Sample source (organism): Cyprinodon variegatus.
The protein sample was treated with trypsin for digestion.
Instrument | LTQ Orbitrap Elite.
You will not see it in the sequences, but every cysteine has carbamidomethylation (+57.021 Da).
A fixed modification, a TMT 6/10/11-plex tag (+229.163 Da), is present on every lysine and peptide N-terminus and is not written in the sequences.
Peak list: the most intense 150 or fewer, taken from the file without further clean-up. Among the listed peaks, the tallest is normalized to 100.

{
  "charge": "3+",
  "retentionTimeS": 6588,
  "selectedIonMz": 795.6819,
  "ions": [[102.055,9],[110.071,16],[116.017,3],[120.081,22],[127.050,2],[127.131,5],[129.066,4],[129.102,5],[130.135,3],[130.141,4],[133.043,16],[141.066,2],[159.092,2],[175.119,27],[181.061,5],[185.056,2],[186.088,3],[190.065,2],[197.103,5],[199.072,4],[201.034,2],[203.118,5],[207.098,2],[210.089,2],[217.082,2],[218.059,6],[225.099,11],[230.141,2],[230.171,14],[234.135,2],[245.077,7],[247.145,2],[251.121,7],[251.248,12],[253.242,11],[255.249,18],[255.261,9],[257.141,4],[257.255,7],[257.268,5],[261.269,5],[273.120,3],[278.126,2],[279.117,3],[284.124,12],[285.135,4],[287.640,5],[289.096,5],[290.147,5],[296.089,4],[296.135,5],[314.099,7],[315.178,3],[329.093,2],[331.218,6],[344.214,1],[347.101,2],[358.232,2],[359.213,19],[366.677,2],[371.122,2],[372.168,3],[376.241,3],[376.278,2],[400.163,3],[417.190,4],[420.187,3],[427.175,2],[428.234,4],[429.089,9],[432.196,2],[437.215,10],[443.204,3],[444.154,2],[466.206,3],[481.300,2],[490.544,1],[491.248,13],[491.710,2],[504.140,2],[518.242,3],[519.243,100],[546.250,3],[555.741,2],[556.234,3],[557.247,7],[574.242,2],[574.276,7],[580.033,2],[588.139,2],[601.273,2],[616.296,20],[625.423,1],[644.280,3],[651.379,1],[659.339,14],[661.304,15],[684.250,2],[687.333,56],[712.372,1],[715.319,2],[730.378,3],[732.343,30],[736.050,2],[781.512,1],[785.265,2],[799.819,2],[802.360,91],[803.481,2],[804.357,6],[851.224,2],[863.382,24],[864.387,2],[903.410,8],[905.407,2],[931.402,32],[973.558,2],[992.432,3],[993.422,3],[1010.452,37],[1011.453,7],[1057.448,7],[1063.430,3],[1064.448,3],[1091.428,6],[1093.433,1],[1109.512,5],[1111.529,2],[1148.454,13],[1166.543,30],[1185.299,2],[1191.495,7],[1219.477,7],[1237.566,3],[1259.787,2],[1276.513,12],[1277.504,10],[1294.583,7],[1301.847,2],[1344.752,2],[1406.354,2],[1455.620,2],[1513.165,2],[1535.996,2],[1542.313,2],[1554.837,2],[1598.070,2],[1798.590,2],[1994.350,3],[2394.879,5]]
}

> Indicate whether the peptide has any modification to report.
Modifications to report: none.

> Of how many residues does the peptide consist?
Residues: 19.

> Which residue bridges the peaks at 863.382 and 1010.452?
A residue mass of 147.068, that of phenylalanine (F), matches the observed gap of 147.070.

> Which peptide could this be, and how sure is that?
{"ECPADECGAGVFMASHFDR": "firm"}

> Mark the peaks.
ion	m/z
Imm-E	102.055
Imm-H	110.071
Imm-F	120.081
reporter	127.131
internal GA	129.066
reporter	130.135
reporter	130.141
Imm-C(cam)	133.043
y1	175.119
internal GAG	186.088
internal CG-CO	190.065
internal SH-CO	197.103
internal DE-CO	217.082
internal CG	218.059
internal SH	225.099
tag ion	230.171
internal DE	245.077
internal VF	247.145
internal FM-CO	251.121
internal HF-CO	257.141
y2-NH3	273.120
internal ASH-H2O	278.126
internal FM	279.117
internal PAD	284.124
internal HF	285.135
y4++	287.640
internal CGA	289.096
y2	290.147
internal ASH	296.135
internal ECG-H2O	329.093
a1	331.218
internal ECG	347.101
b1	359.213
y6++	366.677
internal SHF	372.168
internal HFD	400.163
y3-NH3	420.187
internal MASH	427.175
y7++	432.196
y3	437.215
internal ASHF	443.204
internal CPAD	444.154
a2	491.248
b2	519.243
y4-NH3	557.247
y4	574.276
b3	616.296
y5-NH3	644.280
a4	659.339
y5	661.304
b4	687.333
y6-NH3	715.319
y6	732.343
b5	802.360
y7	863.382
y7 isotope	864.387
a6	903.410
b6	931.402
y8-H2O	992.432
y8-NH3	993.422
y8	1010.452
y8 isotope	1011.453
b7	1091.428
y9	1109.512
b8	1148.454
y10	1166.543
y11	1237.566
b10	1276.513

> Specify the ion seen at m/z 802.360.
m/z 802.360 corresponds to b5, i.e. the first 5 residues (ECPAD), charge 1+.

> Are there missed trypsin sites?
No.

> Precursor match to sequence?
Expected m/z 795.6802; deviation +2.2 ppm.

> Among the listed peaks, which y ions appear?
y1, y2, y3, y4, y5, y6, y7, y8, y9, y10 and y11.